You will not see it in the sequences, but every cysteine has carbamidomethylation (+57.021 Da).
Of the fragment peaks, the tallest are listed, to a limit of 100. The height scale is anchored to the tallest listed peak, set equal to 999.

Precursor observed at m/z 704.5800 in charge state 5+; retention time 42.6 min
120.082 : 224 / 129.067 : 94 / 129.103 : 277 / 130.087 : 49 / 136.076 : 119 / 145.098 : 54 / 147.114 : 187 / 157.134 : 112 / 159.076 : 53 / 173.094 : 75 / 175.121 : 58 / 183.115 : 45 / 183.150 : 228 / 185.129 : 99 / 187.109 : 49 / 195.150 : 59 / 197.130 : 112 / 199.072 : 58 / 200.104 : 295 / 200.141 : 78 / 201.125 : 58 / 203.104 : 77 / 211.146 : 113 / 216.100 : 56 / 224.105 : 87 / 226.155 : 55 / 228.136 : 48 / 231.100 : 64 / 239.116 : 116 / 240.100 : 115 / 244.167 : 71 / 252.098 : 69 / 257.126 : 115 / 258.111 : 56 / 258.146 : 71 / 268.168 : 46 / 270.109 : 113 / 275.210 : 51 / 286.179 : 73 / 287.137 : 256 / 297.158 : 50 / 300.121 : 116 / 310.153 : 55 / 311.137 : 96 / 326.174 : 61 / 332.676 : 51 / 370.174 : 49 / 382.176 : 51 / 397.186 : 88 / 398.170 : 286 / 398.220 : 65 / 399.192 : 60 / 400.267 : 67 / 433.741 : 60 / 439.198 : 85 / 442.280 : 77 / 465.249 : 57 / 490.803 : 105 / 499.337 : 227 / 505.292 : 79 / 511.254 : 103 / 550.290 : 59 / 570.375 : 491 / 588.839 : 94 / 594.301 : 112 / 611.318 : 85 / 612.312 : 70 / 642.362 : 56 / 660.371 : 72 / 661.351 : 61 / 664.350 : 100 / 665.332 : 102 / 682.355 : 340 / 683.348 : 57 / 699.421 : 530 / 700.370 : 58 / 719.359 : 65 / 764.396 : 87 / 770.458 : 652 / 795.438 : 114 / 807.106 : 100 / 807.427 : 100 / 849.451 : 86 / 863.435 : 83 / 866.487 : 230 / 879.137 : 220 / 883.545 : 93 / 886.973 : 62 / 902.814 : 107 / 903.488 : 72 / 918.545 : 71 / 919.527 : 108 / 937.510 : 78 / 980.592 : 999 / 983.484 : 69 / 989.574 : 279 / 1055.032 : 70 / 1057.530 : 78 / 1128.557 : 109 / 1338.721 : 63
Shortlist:
- LTALAAQQQAAGKEEKSN[+0.9840]GREQDLPLAEAVRPK - tentative, 40%
- LTALAAQ[+0.9840]QQAAGKEEKSNGREQDLPLAEAVRPK - doubtful, 10%
- LTALAAQQ[+0.9840]QAAGKEEKSNGREQDLPLAEAVRPK - doubtful, 10%
- LTALAAQQQAAGKEEKSNGREQ[+0.9840]DLPLAEAVRPK - doubtful, 10%
- something unlisted - doubtful, 30%
The site of the modification is ambiguous.
Peak assignments (top candidate):
* 147.114 = y(1)+
* 244.167 = y(2)+
* 400.267 = y(3)+
* 499.337 = y(4)+
* 570.375 = y(5)+
* 699.421 = y(6)+
* 770.458 = y(7)+
* 883.545 = y(8)+
* 442.280 = y(8)++
* 980.592 = y(9)+
* 490.803 = y(9)++
* 286.179 = b(3)+
* 129.103 = y(1)-H2O+
* 130.087 = y(1)-NH3+
* 226.155 = y(2)-H2O+
* 660.371 = y(12)-NH3++
* 197.130 = b(2)-H2O+
* 268.168 = b(3)-H2O+
* 200.104 = AAG internal
* 326.174 = DLP internal

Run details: Origin (species): Homo sapiens. The technique used to fragment the peptides was HCD.